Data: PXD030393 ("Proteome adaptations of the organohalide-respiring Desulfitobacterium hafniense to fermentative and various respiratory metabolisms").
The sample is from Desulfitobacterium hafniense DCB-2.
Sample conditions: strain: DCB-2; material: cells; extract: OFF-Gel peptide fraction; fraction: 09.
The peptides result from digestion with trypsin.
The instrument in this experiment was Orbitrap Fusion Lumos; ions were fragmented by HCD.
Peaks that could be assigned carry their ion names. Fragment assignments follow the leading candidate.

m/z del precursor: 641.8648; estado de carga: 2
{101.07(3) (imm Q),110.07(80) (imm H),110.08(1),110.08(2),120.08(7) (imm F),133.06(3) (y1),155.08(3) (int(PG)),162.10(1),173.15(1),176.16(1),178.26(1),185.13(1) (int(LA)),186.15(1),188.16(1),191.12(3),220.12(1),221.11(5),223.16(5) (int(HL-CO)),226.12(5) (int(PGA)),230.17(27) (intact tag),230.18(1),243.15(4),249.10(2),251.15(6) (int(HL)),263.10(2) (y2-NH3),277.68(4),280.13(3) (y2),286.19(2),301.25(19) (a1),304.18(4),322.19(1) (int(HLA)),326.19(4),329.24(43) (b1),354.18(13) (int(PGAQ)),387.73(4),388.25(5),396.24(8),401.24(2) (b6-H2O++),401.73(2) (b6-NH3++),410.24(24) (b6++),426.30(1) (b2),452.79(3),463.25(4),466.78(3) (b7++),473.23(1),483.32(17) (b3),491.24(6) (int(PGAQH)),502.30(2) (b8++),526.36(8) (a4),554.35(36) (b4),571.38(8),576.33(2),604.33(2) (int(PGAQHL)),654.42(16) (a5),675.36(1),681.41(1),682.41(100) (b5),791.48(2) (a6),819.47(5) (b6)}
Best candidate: [TMT6plex]-VPGAQHLAFN
Estimated probability: 0.99
Formula: C56[13C]4H92N15[15N]O15
Precursor mass error: +9.2 ppm
Intensity explained: 85%
Bonds covered: 9 of 9
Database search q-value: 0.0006
Source protein: Carbon monoxide dehydrogenase (Dhaf_2798, B8FXA3)
Peptide ends: one end was not made by the enzyme